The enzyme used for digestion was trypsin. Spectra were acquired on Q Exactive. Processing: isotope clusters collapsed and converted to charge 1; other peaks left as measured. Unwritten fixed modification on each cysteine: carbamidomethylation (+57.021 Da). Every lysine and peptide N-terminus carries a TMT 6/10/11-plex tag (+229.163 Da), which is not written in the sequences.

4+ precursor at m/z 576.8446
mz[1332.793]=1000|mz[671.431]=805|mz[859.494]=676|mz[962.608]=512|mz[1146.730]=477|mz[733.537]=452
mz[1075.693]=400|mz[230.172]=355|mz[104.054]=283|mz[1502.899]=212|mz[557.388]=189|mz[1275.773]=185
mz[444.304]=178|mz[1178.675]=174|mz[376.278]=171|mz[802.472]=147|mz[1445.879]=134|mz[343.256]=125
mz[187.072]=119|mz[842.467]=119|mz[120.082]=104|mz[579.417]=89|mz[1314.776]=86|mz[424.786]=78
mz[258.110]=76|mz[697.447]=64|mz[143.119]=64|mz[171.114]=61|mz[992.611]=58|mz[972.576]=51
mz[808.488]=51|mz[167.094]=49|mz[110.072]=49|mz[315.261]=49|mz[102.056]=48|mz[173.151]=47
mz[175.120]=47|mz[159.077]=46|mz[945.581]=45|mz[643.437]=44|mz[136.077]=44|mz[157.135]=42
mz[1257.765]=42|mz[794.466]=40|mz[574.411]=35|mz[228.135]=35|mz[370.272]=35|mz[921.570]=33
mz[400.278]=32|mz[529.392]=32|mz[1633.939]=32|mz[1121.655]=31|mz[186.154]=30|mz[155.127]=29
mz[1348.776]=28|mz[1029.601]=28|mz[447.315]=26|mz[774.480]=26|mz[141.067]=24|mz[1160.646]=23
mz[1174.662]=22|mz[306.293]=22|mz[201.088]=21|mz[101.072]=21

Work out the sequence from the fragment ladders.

The precursor's neutral mass is 2303.349 Da, given m/z 576.8446 and charge 4+.

Reading the y ions from the C-terminus, with water plus a proton (19.018) as the start:
y1 376.278: +357.260 = K(+229.16)
y2 733.537: +357.259 = K(+229.16)
y4 962.608: +229.071 = a gap that could be D + N
y5 1075.693: +113.085 = L/I
y6 1146.730: +71.037 = A
y7 1275.773: +129.043 = E
y8 1332.793: +57.020 = G
y9 1445.879: +113.086 = L/I
y10 1502.899: +57.020 = G
y11 1633.939: +131.040 = M
Step from the final y ion to the whole peptide (MH+): 670.42 = an unresolved gap

b series (read from the N-terminus; start 1.007, a proton):
b1 343.256: +342.249 = L/I with the terminal +229.16
b2 444.304: +101.048 = T
b3 557.388: +113.084 = L/I
b4 671.431: +114.043 = N
b5 802.472: +131.041 = M
b6 859.494: +57.022 = G
b7 972.576: +113.082 = L/I
b8 1029.601: +57.025 = G

The steps fix LTLNMGLGEAL{229.071}KK, where a mass stands for residues that they leave open. L = Leu or Ile.

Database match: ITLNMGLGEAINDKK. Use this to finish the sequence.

229.071 = ND (calculated 229.070)
Its calculated mass is 2303.349 Da, and the precursor gives 2303.349.

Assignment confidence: 99%
Peak labels: y(1) = 376.278, y(2) = 733.537, y(3)++ = 424.786, y(4) = 962.608, y(5) = 1075.693, y(6) = 1146.730, y(7) = 1275.773, y(8) = 1332.793, y(9) = 1445.879, y(10) = 1502.899, y(11) = 1633.939, b(1) = 343.256, b(2) = 444.304, b(3) = 557.388, b(4) = 671.431, b(5) = 802.472, b(6) = 859.494, b(7) = 972.576, b(8) = 1029.601, y(4)-NH3 = 945.581, y(7)-H2O = 1257.765, y(8)-H2O = 1314.776, b(6)-NH3 = 842.467, a(1) = 315.261, a(3) = 529.392, a(4) = 643.437, a(5) = 774.480, int. GL-CO = 143.119, int. GE-CO = 159.077, int. GL = 171.114, int. GE = 187.072, int. EA = 201.088, int. LN = 228.135, int. GEA = 258.110, imm. E = 102.056, imm. M = 104.054, cleaved tag = 230.172